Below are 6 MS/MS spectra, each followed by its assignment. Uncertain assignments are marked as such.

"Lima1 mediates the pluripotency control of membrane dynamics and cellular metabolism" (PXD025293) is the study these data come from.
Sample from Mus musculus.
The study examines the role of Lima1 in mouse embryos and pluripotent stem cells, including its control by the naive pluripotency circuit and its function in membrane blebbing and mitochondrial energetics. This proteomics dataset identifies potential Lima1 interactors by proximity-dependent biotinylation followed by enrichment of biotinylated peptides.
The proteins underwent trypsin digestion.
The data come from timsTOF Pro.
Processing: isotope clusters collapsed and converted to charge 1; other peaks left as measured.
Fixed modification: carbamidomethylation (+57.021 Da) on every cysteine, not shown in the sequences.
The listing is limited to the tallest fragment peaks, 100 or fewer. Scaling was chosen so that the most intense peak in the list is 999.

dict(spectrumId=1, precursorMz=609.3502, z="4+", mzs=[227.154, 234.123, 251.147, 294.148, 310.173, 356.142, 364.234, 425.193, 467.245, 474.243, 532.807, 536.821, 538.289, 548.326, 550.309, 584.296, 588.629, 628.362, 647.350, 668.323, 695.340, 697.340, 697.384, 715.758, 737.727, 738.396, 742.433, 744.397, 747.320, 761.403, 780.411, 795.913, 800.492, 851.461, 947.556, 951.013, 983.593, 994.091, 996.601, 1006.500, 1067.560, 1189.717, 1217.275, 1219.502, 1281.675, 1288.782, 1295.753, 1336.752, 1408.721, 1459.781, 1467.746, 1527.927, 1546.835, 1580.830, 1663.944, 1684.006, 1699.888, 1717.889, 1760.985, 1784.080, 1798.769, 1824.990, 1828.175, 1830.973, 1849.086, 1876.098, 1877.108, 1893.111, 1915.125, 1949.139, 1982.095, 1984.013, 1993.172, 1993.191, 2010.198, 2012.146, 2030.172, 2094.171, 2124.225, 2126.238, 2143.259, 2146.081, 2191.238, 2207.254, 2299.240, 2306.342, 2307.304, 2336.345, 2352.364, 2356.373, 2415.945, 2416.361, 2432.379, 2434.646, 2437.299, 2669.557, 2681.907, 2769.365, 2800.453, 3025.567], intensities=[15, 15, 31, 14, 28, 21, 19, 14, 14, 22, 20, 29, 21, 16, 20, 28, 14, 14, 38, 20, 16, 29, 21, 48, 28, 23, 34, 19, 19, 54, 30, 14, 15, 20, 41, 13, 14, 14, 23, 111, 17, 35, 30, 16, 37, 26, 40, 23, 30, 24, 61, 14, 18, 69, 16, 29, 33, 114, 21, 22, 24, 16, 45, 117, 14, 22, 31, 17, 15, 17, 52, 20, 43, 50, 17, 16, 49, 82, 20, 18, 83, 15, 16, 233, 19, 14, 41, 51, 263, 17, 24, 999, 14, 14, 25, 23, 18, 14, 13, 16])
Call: QVLIRPCSKVIVRFLTVMM[+15.9949]K (80%); else QVLIRPCSKVIVRFLTVM[+15.9949]MK (5%)
The peaks do not settle the modification site.
Source protein: Small ribosomal subunit protein uS8 (Rps15a, P62245)
Precursor neutral mass: 2433.372 Da
Assigned peaks (first sequence): y2 (294.148), y3 (425.193), b9-H2O++ (532.807), y6 (738.396), b16-NH3++ (947.556), b17-H2O++ (996.601), y10-CH4SO (1189.717), y11-CH4SO (1288.782), y14-CH4SO (1663.944), y15-CH4SO (1760.985), y15 (1824.990), b16-H2O (1893.111), b17-NH3 (1993.172), b17 (2010.198), y17-CH4SO (2030.172), y17 (2094.171), b18-NH3 (2124.225), y18-CH4SO (2143.259), y18 (2207.254), y19 (2306.342)

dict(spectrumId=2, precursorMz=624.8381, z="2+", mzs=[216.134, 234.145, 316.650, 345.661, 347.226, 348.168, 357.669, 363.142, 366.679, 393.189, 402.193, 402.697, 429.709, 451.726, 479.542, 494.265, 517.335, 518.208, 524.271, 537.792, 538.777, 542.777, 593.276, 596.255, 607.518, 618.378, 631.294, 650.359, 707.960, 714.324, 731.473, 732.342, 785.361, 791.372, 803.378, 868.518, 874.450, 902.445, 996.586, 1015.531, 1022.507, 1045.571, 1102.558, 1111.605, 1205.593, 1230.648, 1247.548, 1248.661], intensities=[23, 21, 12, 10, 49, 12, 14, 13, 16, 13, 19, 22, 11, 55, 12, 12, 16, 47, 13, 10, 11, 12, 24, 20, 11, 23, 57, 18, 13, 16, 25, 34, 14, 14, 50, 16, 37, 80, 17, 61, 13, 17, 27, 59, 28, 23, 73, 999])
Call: HDQHITAVLSK (99%)
Source protein: RNA polymerase II-associated protein 1 (Rpap1, Q80TE0)
Precursor neutral mass: 1247.662 Da
Assigned peaks: y2-H2O (216.134), y2 (234.145), y3 (347.226), b6-H2O++ (357.669), b3-H2O (363.142), b6++ (366.679), b7-H2O++ (393.189), b7++ (402.193), b8++ (451.726), y5 (517.335), b4 (518.208), b10-H2O++ (542.777), y6 (618.378), b5 (631.294), b6-H2O (714.324), y7 (731.473), b6 (732.342), b7-H2O (785.361), b7 (803.378), y8 (868.518), a8 (874.450), b8 (902.445), y9 (996.586), b9 (1015.531), b10 (1102.558), y10 (1111.605), prec (1248.661)

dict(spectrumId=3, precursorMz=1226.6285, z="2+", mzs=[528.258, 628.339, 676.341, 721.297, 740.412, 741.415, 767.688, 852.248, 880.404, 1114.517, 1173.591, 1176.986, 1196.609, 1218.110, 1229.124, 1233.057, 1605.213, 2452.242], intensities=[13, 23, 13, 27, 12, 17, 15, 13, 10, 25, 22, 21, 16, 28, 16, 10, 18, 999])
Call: LNHYVLYKAVHGFFTSNNATR (60%)
Precursor neutral mass: 2451.242 Da
Assigned peaks: b4 (528.258), b6 (740.412), y10 (1114.517), prec-NH3++ (1218.110), prec (2452.242)

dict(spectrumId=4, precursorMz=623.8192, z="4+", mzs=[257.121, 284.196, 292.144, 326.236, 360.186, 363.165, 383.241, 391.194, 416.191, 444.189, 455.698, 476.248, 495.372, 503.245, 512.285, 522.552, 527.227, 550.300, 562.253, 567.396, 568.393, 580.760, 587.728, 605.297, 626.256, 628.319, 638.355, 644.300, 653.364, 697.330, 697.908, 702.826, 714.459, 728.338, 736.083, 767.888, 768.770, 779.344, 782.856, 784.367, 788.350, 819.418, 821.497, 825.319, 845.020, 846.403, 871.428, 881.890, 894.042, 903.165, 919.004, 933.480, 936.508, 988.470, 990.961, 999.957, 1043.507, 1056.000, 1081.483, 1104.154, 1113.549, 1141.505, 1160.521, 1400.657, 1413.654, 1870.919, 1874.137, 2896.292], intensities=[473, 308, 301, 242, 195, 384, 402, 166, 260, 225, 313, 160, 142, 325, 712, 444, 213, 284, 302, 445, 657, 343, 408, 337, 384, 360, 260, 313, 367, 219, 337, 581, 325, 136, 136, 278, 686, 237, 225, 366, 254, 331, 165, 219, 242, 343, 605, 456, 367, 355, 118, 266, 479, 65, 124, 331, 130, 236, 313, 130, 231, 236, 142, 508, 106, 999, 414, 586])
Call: GLVLIAFSQYLQQCPFDEHVK (90%)
Source protein: Albumin (ALB, P02769)
Precursor neutral mass: 2491.248 Da
Assigned peaks: y3 (383.241), y4 (512.285), b6 (567.396), y10++ (644.300), b7 (714.459), y13++ (846.403), y7 (871.428), y9-H2O (1141.505), y11 (1400.657)

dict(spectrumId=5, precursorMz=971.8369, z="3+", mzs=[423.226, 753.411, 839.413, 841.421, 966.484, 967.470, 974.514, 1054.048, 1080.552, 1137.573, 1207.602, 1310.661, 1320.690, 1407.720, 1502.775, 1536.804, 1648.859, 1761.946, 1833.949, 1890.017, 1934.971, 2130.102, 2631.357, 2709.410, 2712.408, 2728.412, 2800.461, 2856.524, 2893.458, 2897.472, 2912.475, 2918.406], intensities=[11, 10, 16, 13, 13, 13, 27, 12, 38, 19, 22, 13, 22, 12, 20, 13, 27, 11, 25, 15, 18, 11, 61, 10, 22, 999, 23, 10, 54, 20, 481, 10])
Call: NAPPSFAVAVTHEAISQLLQTDLSEFK (90%)
Source protein: Protein phosphatase 1F (Ppm1f, Q8CGA0)
Precursor neutral mass: 2912.489 Da
Assigned peaks: y3 (423.226), y7 (839.413), y8 (967.470), y9 (1080.552), b22-NH3++ (1137.573), b25++ (1310.661), b18 (1833.949), y19 (2130.102), y24 (2631.357), y25 (2728.412)

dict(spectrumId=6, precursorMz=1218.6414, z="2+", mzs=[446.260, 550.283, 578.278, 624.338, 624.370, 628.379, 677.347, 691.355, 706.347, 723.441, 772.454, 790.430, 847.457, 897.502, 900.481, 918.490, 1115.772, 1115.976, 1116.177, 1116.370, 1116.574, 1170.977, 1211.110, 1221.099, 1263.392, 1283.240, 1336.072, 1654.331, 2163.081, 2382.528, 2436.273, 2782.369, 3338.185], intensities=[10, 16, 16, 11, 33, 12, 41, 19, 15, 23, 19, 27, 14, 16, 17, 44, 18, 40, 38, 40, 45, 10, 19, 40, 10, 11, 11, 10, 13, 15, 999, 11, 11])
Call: YVSEVVIGAPYSVTAELLNHFK (90%)
Precursor neutral mass: 2435.268 Da
Assigned peaks: a5 (550.283), b5 (578.278), b6 (677.347), b7 (790.430), b8 (847.457), y7 (900.481), b9 (918.490), prec (2436.273)